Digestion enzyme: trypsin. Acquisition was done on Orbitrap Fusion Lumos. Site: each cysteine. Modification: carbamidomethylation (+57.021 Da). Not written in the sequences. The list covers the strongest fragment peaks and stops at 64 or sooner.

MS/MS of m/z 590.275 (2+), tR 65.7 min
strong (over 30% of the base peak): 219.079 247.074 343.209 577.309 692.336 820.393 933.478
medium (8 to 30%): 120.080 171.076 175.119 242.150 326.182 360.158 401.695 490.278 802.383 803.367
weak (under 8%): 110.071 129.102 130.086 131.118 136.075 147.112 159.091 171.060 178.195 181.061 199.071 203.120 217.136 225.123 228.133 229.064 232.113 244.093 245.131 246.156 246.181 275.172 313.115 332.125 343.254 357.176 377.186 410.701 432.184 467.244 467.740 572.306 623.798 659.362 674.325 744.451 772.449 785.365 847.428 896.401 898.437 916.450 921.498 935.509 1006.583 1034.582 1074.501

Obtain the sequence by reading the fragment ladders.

At charge 2+, a precursor m/z of 590.275 gives a neutral mass of 1178.535 Da.

y ladder from the C-terminus, baseline water + proton = 19.018:
y1 175.119: +156.101 = R
y2 246.156: +71.037 = A
y3 343.209: +97.053 = P
y4 490.278: +147.069 = F
y5 577.309: +87.031 = S
y6 692.336: +115.027 = D
y7 820.393: +128.057 = Q
y8 933.478: +113.085 = L/I
From: last y ion; to: whole peptide (MH+); difference: 246.06 = a gap that may be D + M (this step gives no order)

b ions in order from the N-terminus, measured from a proton (1.007):
b2 247.074: +246.067 = a gap that may be D + M (this step gives no order)
b3 360.158: +113.084 = L/I

From these steps alone: [246.067 Da]LQDSFPAR. L is written for L/I.

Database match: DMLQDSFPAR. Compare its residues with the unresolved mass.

246.067 = DM (calculated 246.067)
The whole peptide comes to 1178.539 Da, against 1178.535 measured.

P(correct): 99%
Ions assigned: 120.080 -> imm F, 175.119 -> y1+, 217.136 -> int ML-CO, 219.079 -> a2+, 229.064 -> b2-H2O+, 242.150 -> int LQ, 244.093 -> int QD, 245.131 -> int ML, 246.156 -> y2+, 247.074 -> b2+, 326.182 -> y3-NH3+, 343.209 -> y3+, 357.176 -> int LQD, 360.158 -> b3+, 401.695 -> y7-H2O++, 410.701 -> y7++, 467.244 -> y8++, 490.278 -> y4+, 577.309 -> y5+, 674.325 -> y6-H2O+, 692.336 -> y6+, 802.383 -> y7-H2O+, 803.367 -> y7-NH3+, 820.393 -> y7+, 916.450 -> y8-NH3+, 933.478 -> y8+